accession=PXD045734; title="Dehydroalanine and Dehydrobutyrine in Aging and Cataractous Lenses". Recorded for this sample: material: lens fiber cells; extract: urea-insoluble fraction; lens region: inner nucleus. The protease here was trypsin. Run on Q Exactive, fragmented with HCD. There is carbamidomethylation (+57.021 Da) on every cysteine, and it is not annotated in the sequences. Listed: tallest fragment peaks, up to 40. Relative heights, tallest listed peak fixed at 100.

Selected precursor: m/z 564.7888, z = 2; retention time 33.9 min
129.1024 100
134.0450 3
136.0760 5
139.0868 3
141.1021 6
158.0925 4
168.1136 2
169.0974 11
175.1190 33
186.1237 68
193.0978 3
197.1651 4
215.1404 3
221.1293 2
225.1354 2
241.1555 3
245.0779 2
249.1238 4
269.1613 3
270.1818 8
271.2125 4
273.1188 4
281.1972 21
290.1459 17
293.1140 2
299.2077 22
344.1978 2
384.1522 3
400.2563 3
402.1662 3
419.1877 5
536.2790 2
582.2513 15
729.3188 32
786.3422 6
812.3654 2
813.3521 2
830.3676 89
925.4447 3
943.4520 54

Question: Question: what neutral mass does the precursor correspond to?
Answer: The neutral mass is 1127.563 Da, from (m/z − 1.00728) × 2.

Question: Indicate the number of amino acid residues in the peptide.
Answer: 9 residues.

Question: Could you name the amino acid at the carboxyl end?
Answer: Arginine, symbol R.

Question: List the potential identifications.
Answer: GKITFYEDR
Probability correct: 0.99

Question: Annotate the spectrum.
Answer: {"y_1": 175.12, "y_2": 290.15, "y_3": 419.19, "y_4": 582.25, "y_5": 729.32, "y_6": 830.37, "y_7": 943.45, "y_8 2+": 536.28, "b_2": 186.12, "b_3": 299.21, "b_4": 400.26, "y_1-NH3": 158.09, "y_2-NH3": 273.12, "y_3-NH3": 402.17, "y_7-H2O": 925.44, "b_2-H2O": 168.11, "b_2-NH3": 169.10, "b_3-H2O": 281.20, "a_3": 271.21, "internal-IT": 215.14, "internal-TF-CO": 221.13, "internal-ED": 245.08, "internal-TF": 249.12, "internal-YE": 293.11, "imm Y": 136.08}

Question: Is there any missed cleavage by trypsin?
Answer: The chain stayed uncut after K2, which makes 1.

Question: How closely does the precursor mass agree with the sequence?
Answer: The calculated m/z comes out at 564.7878, for an error of +1.7 ppm.